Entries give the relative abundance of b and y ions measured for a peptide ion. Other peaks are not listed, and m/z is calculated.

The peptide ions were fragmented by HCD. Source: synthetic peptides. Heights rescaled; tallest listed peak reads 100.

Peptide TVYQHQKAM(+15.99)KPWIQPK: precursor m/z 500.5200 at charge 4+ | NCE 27
147.1128 1 y1
201.1234 10 b2
244.1656 3 y2
364.1867 1 b3
372.2242 1 y3
384.7238 2 y6++
443.2325 1 b7++
443.5642 1 b11+++
448.7713 1 y7++
478.7511 1 b8++
485.3082 1 y4
492.2453 1 b4
503.2783 5 y12+++
545.9645 3 y13+++
557.8075 1 y9++
585.9715 1 b14+++
600.3189 100 y14+++
616.3162 1 b10++
618.3224 1 b15+++
621.8550 1 y10++
629.3042 1 b5
633.3417 10 y15+++
664.8427 1 b11++
671.3875 1 y5
685.8843 2 y11++
754.4138 6 y12++
757.3628 1 b6
768.4403 3 y6
814.4243 1 b13++
818.4431 1 y13++
896.5353 1 y7

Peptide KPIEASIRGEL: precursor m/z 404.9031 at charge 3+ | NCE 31
132.1019 100 y1
226.1550 54 b2
339.2391 38 b3
468.2816 63 b4
474.2671 73 y4
539.3188 31 b5
541.3036 33 b10++
587.3511 68 y5
674.3832 51 y6

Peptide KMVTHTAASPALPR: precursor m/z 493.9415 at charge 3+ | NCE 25
175.1190 2 y1
260.1427 2 b2
272.1717 7 y2
277.1765 58 y5++
299.1625 8 b5++
320.6925 17 y6++
349.6863 20 b6++
359.2112 1 b3
385.2049 30 b7++
385.2558 5 y3
420.7234 30 b8++
456.2929 14 y4
460.2588 2 b4
464.2395 44 b9++
510.7829 8 y10++
512.7659 3 b10++
548.2844 4 b11++
553.3456 100 y5
561.3067 6 y11++
597.3177 15 b5
604.8264 1 b12++
610.8409 18 y12++
640.3777 40 y6
676.3612 47 y13++
698.3654 2 b6
711.4148 49 y7
769.4025 3 b7
782.4519 27 y8
840.4396 6 b8
883.4996 11 y9
927.4717 11 b9

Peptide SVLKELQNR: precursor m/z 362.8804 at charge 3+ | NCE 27
175.1190 6 y1
187.1077 15 b2
289.1619 8 y2
394.2247 43 y6++
417.2205 14 y3
450.7667 51 y7++
500.3009 4 y8++
530.3045 26 y4
557.3293 3 b5
659.3471 100 y5
670.4134 1 b6
787.4421 13 y6

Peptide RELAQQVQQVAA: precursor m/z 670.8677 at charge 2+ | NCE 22
161.0921 4 y2
260.1605 5 y3
286.1510 1 b2
363.6983 1 b6++
388.2191 4 y4
399.2350 2 b3
413.2325 4 b7++
470.2722 4 b4
477.2618 8 b8++
516.2776 5 y5
541.2911 57 b9++
590.8253 100 b10++
598.3307 6 b5
615.3461 1 y6
626.3439 48 b11++
726.3893 7 b6
743.4046 2 y7
825.4577 18 b7
871.4632 1 y8
942.5003 1 y9
953.5163 14 b8
1081.5748 15 b9
1180.6433 5 b10

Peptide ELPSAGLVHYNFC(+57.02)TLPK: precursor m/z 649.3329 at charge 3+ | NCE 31
147.1128 9 y1
243.1339 17 b2
244.1656 94 y2
357.2496 6 y3
458.2973 4 y4
590.2844 27 y9++
618.3279 6 y5
639.8186 14 y10++
696.3607 3 y11++
724.8714 26 y12++
760.3900 45 y13++
765.3964 8 y6
803.9059 100 y14++
852.4323 90 y15++
879.4393 20 y7
1042.5027 33 y8
1179.5615 33 y9
1278.6300 8 y10
1448.7355 2 y12

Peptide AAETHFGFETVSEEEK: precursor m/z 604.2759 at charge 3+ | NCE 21
143.0815 20 b2
147.1128 2 y1
203.1026 1 y3++
272.1241 3 b3
276.1554 4 y2
311.1400 3 y5++
329.1532 1 b6++
357.6639 1 b7++
360.6742 11 y6++
373.1718 1 b4
405.1980 3 y3
411.1980 18 y7++
431.1981 8 b8++
475.7193 5 y8++
495.7194 33 b9++
510.2307 3 b5
534.2406 11 y4
546.2433 36 b10++
549.2535 2 y9++
577.7642 2 y10++
595.7775 13 b11++
621.2726 100 y5
639.2935 6 b12++
651.2985 2 y11++
657.2991 2 b6
703.8148 1 b13++
714.3206 5 b7
719.8279 3 y12++
720.3410 32 y6
768.3361 1 b14++
770.3517 13 y13++
821.3887 36 y7
832.8574 1 b15++
834.8730 62 y14++
861.3890 16 b8
870.3916 15 y15++
950.4313 7 y8
990.4316 16 b9
1091.4792 12 b10
1097.4998 1 y9
1154.5211 1 y10
1190.5476 1 b11
1301.5896 1 y11

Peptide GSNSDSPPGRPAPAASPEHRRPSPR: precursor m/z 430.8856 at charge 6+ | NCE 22
145.0608 10 b2
302.5107 13 y7+++
346.1357 6 b4
406.8865 8 y10+++
430.5656 100 y11+++
454.2446 26 y12+++
461.1627 11 b5
486.5955 22 y13+++
548.1947 25 b6
562.2599 12 b12++
646.0173 15 y18+++
729.3896 4 y13++

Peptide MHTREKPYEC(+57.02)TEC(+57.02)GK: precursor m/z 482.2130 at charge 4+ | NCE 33
147.1128 18 y1
182.5861 2 y3++
204.1343 36 y2
269.1067 61 b2
297.6312 6 y5++
328.1527 2 b5++
348.5079 4 b8+++
364.1649 100 y3
370.1544 4 b3
377.6465 9 y6++
391.5221 9 b9+++
392.2001 8 b6++
440.7265 4 b7++
444.8656 8 b10+++
493.2075 63 y4
522.2582 14 b8++
526.2555 4 b4
553.2485 34 y13+++
572.2259 7 y9++
586.7795 25 b9++
594.2552 88 y5
598.9348 96 y14+++
655.2980 7 b5
666.7948 12 b10++
717.3187 6 b11++
754.2858 49 y6
781.8400 5 b12++
783.3930 12 b6
829.3691 5 y13++
883.3284 11 y7
1046.3917 2 y8
1143.4446 2 y9
1172.5518 2 b9

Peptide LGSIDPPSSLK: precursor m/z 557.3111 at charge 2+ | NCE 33
147.1128 8 y1
171.1128 13 b2
258.1448 14 b3
260.1969 2 y2
314.6869 6 y6++
347.2289 2 y3
371.2289 2 b4
434.2609 1 y4
486.2558 4 b5
531.3137 7 y5
583.3086 1 b6
628.3665 100 y6
743.3934 22 y7
856.4775 4 y8
943.5095 6 y9
1000.5309 9 y10